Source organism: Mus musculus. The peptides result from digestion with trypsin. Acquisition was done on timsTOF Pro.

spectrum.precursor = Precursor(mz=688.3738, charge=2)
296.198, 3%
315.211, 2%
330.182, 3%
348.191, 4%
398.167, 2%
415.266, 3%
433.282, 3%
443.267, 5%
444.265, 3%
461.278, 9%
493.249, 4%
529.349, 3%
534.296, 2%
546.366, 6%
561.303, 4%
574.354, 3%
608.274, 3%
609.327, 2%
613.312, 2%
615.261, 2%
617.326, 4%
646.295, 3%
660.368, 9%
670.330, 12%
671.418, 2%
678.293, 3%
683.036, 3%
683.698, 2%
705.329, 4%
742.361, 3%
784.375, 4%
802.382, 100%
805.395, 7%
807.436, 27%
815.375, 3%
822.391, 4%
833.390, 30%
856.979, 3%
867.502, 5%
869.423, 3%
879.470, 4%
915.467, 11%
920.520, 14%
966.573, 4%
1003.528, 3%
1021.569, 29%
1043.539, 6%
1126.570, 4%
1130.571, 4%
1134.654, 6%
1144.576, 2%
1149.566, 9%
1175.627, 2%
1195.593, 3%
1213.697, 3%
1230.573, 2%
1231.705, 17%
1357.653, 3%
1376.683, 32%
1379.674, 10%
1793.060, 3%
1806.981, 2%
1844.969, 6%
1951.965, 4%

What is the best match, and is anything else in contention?
* ILSFIPPDGNFR (99%)

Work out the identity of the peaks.
296.20 → b_3-H2O
330.18 → internal-LSF-H2O
348.19 → internal-LSF
433.28 → a_4
443.27 → b_4-H2O
461.28 → b_4
493.25 → y_4
546.37 → a_5
574.35 → b_5
608.27 → y_5
671.42 → b_6
705.33 → y_6
784.38 → y_7-H2O
802.38 → y_7
915.47 → y_8
1149.57 → y_10
Further peaks fit a co-eluting peptide: HSQFIGYPITLFVEKER (3+, m/z 688.70): b_5 613.31, y_5 660.37, b_6 670.33, y_6 807.44, b_7 833.39, y_7 920.52, y_8 1021.57, y_9 1134.65, b_10 1144.58, y_10 1231.71